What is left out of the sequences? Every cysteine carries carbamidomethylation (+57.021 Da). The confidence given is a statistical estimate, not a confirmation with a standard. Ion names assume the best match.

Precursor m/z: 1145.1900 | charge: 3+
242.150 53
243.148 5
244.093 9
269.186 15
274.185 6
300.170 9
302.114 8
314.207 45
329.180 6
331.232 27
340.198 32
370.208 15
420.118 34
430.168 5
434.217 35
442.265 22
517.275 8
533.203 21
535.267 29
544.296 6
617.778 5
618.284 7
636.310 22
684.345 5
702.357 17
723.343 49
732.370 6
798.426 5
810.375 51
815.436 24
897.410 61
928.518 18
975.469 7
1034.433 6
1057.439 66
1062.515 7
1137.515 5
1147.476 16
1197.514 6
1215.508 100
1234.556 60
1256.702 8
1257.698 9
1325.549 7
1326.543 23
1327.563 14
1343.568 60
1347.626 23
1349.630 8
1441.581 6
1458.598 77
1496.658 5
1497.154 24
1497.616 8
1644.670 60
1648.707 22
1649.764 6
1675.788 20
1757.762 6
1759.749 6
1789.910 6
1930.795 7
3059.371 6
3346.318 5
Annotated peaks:
- y2 +VR, 274.185
- y3 +C, 434.217
- y4 +T, 535.267
- y5 +T, 636.310
- y6 +S, 723.343
- y7 +S, 810.375
- y8 +S, 897.410
- y9 +C, 1057.439
- y11 +AS, 1215.508
- y12 +Q, 1343.568
- y13 +D, 1458.598
- y14 +W, 1644.670
- y15 +I, 1757.762
- y24²⁺, 1326.543
- b3 +SLL, 314.207
- b4 +Q, 442.265
- b8, 928.518
- b12, 1256.702
- b16, 1675.788
- y11-H2O, 1197.514
- y12-H2O, 1325.549
- y13-NH3, 1441.581
- internal LQ, 242.150
- internal DQ, 244.093
- internal IW, 300.170
- internal WD, 302.114
- internal GGTI, 329.180
- internal PNK, 340.198
- internal CSGD, 420.118
- internal WDQ, 430.168
- b12 iso1, 1257.698
First choice: SLLQPNKFGGTICSGDIWDQASCSSSTTCVR as its M+1 isotope (90%)
Formula: C142H226N42O51S3 | Theoretical neutral mass: 3431.5544 Da | Share of listed intensity explained: 70% | Bonds covered: 18 of 30 | Protein: Complement component C8 alpha chain (C8A, P07357) | Measured neutral mass: 3432.548 Da (M+1 peak) | Stretches of unproven order: S1-L3, P5-K7, G9-I12, C13-D16, A21-S22, V30-R31

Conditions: Material from Homo sapiens was analysed. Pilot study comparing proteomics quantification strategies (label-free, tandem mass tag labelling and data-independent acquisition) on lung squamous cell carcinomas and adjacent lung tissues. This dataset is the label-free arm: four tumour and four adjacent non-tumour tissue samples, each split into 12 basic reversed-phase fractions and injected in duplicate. Experimental condition: material: lung tissue; clinical group: lung squamous cell carcinoma tumor; method: label-free LC-MS/MS, Q Exactive, basic reversed-phase fractionation; fraction: bRPLC fraction 08. The digesting enzyme was trypsin. Precursor fragmentation: HCD.